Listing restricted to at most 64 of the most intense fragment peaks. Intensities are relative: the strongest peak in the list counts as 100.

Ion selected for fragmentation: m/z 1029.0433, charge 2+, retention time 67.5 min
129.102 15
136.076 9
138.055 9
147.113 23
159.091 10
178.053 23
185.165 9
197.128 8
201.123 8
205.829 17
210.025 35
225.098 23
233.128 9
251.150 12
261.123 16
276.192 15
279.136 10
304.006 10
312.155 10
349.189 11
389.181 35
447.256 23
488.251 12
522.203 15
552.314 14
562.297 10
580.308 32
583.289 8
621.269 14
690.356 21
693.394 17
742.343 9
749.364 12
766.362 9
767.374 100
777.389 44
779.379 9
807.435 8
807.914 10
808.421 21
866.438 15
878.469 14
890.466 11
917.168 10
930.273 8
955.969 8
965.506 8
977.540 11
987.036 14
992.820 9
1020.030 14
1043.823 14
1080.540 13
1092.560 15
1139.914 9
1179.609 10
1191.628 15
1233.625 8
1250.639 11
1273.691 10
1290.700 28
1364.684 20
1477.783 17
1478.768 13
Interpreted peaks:
ion	m/z
y1	147.113
y3	349.189
y5	583.289
y7	767.374
y8	866.438
y9	965.506
y10	1080.540
y11	1179.609
y12	1250.639
y13	1364.684
y14	1477.783
y15(2+)	807.914
b5	580.308
b6	693.394
b7	807.435
b8	878.469
b9	977.540
b10	1092.560
b11	1191.628
b12	1290.700
b18(2+)	955.969
y1-H2O	129.102
y7-H2O	749.364
y12-NH3	1233.625
b3-H2O	312.155
b5-H2O	562.297
b12-NH3	1273.691
a5	552.314
precursor-H2O(2+)	1020.030
VP internal	197.128
IS internal	201.123
LH internal	251.150
PSSFC internal	522.203
PSSFCV internal	621.269
Rank 1: EISLHLNAVDVVPSSFCVK
Assignment confidence: 0.99
Formula: C92H149N23O28S
Calculated mass: 2056.0663 Da
Precursor mass error: +2.8 ppm
Intensity explained: 54%
Backbone bonds with an ion: 12 of 18
From protein: NACHT, LRR and PYD domains-containing protein 2 (NLRP2, Q9NX02)
Location: 627-645
Protein's organism: Homo sapiens
Measured neutral mass: 2056.072 Da
Residues whose order the peaks leave open: E1-L4, P13-S14, S15-F16, C17-V18

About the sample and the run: The sample was prepared from Homo sapiens. Digest: trypsin. Run on Q Exactive HF, fragmented with HCD.